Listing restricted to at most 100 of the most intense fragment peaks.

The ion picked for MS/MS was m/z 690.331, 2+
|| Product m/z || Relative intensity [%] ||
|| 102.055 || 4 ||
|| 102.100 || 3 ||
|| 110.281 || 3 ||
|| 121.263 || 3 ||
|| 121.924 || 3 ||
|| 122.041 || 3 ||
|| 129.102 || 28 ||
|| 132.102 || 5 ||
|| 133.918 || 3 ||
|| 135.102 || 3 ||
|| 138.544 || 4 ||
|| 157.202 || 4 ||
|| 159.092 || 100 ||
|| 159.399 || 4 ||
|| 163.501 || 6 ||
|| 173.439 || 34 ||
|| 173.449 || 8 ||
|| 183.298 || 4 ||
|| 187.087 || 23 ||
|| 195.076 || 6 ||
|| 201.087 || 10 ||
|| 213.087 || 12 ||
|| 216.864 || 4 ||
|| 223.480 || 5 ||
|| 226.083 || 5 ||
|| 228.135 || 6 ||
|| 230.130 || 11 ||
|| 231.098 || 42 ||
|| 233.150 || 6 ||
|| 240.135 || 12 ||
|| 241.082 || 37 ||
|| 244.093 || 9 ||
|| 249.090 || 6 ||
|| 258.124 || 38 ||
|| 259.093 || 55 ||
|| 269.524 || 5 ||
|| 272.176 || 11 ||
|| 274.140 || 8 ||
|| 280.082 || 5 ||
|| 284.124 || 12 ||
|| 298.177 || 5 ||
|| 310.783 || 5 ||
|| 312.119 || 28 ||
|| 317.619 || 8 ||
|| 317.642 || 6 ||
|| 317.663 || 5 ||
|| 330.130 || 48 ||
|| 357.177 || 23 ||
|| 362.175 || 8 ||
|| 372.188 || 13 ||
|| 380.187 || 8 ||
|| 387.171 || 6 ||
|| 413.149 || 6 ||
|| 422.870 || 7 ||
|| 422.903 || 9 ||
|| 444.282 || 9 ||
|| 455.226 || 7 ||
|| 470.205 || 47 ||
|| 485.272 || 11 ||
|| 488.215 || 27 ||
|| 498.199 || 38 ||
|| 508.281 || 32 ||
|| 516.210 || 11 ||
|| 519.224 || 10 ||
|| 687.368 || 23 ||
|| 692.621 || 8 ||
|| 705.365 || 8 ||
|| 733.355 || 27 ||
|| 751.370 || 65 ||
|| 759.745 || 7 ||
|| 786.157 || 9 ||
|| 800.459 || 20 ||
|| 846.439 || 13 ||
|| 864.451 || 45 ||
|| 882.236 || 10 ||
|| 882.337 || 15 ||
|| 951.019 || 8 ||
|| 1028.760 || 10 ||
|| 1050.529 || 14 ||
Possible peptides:
* EEAWINEKM(ox)TL	99%
Modifications: oxidation on M9 | Monoisotopic mass: 1378.6439 Da | Share of listed intensity explained: 65% | Bond coverage: 8 of 10 | Observed mass: 1378.647 Da
Peak annotations: 102.055 = a1, 132.102 = y1, 159.092 = immonium W, 201.087 = int. EA, 226.083 = int. NE-H2O, 228.135 = int. IN, 230.130 = int. AW-CO, 231.098 = a2, 233.150 = y2, 241.082 = b2-H2O, 244.093 = int. NE, 249.090 = int. M(ox)T, 258.124 = int. AW, 259.093 = b2, 312.119 = b3-H2O, 330.130 = b3, 357.177 = int. INE, 362.175 = y3-H2O, 372.188 = int. NEK, 380.187 = y3, 444.282 = y4-CH4SO, 485.272 = int. INEK, 488.215 = a4, 498.199 = b4-H2O, 508.281 = y4, 516.210 = b4, 519.224 = int. NEKM(ox), 687.368 = y6-CH4SO, 733.355 = y6-H2O, 751.370 = y6, 846.439 = y7-H2O, 864.451 = y7, 1050.529 = y8

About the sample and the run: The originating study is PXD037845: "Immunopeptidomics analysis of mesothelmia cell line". Species sampled: Homo sapiens. Undigested sample; no protease applied. Analysis was carried out on Orbitrap Fusion.